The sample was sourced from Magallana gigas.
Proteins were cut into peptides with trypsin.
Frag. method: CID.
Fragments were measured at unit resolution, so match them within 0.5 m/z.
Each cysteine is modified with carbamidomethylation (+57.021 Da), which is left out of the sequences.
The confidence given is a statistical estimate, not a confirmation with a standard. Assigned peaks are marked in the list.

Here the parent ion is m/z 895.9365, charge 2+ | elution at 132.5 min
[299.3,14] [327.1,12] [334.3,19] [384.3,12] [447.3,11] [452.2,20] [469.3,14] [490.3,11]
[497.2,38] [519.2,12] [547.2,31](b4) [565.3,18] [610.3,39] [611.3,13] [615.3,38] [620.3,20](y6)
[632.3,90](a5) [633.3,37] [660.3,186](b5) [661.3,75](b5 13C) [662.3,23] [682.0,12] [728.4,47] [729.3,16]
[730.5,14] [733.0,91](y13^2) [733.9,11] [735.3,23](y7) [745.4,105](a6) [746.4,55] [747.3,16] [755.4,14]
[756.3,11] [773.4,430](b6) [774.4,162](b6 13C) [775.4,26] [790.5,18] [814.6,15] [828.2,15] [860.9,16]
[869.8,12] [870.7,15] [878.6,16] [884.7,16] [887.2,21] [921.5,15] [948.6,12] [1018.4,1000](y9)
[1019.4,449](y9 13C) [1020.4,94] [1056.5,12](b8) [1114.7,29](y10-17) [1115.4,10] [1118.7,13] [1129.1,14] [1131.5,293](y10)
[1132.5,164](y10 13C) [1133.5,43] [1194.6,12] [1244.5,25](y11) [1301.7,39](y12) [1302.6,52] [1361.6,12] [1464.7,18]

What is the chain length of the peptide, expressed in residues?
Its length is 15 residues.

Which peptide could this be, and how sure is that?
YYYGIIPWDSESGLK, near certain

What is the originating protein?
EF-hand domain-containing protein (A0A8W8HVX8), residues 118 to 132.